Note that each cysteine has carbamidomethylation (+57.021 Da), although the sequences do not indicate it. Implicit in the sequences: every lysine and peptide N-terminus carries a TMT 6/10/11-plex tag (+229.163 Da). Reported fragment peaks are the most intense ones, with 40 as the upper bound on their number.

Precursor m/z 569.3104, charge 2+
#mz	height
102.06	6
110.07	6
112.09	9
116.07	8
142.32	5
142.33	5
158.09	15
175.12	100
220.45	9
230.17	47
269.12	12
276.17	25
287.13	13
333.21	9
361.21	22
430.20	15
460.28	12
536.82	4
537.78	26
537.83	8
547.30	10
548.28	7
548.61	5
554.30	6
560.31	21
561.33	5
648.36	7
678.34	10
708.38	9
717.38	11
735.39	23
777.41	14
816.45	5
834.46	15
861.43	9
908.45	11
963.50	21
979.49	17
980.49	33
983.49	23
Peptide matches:
  MVTSSVER | 0.99
Monoisotopic mass: 1136.6062 Da
Mass error: -0.0 ppm
Explained intensity: 59%
Cleavages seen: 7 of 7
Neutral mass: 1136.606 Da
Annotated peaks: 175.12 (y1), 678.34 (y6), 777.41 (y7), 361.21 (b1), 460.28 (b2), 561.33 (b3), 648.36 (b4), 735.39 (b5), 834.46 (b6), 963.50 (b7), 158.09 (y1-NH3), 287.13 (y2-NH3), 717.38 (b5-H2O), 816.45 (b6-H2O), 333.21 (a1), 560.31 (prec-H2O(2+)), 102.06 (imm(E)), 112.09 (imm(R-NH3)), 230.17 (cleaved tag)

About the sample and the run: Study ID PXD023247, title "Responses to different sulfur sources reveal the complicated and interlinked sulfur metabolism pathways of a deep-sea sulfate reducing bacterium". The material is from Oceanidesulfovibrio marinus. The digest was prepared with trypsin. Note that the data were acquired on Q Exactive Plus with HCD fragmentation.